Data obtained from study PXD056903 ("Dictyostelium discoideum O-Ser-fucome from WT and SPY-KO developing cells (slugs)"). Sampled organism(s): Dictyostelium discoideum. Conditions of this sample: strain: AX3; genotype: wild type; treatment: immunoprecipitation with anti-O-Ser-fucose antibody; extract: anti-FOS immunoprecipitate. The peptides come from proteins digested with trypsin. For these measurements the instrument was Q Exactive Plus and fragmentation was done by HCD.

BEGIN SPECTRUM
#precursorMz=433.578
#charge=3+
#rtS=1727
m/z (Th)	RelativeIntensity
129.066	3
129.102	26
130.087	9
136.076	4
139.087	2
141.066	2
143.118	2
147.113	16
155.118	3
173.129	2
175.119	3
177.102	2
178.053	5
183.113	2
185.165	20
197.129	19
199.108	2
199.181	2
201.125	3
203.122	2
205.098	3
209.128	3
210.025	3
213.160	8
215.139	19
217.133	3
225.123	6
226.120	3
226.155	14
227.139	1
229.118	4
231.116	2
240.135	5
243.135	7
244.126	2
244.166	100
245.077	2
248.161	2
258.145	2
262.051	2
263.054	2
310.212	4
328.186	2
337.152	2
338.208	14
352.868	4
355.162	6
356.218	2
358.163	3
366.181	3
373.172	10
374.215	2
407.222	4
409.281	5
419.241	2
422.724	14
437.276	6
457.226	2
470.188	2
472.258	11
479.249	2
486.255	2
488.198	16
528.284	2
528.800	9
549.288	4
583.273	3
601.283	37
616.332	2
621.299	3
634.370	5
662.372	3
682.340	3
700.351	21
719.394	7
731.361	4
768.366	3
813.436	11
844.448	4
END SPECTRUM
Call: ELLVLDEKDPK (0.99)
Elemental formula: C58H99N13O20
Calculated mass: 1297.7129 Da
Matched intensity: 64%
Bonds covered: 7 of 10
From protein: Small ribosomal subunit protein uS4 (rps9, P14132)
Location: 55-65
Taxon: Dictyostelium discoideum
Neutral mass: 1297.712 Da
Annotated peaks: {"129.102": "y1-H2O", "130.087": "y1-NH3", "147.113": "y1", "185.165": "int. LV-CO", "201.125": "int. LD-CO", "213.160": "int. LV", "215.139": "a2", "225.123": "b2-H2O", "226.155": "y2-H2O", "227.139": "y2-NH3", "229.118": "int. LD", "240.135": "int. EK-H2O", "243.135": "b2", "244.166": "y2", "245.077": "int. DE", "258.145": "int. EK", "328.186": "int. VLD", "338.208": "b3-H2O", "352.868": "y9+++", "355.162": "int. DEK-H2O", "356.218": "b3", "358.163": "int. LDE", "366.181": "y6++", "373.172": "int. DEK", "422.724": "y7++", "437.276": "b4-H2O", "457.226": "int. VLDE", "472.258": "y8++", "486.255": "int. LDEK", "488.198": "int. DEKD", "528.284": "b9++", "528.800": "y9++", "616.332": "y5", "731.361": "y6", "844.448": "y7"}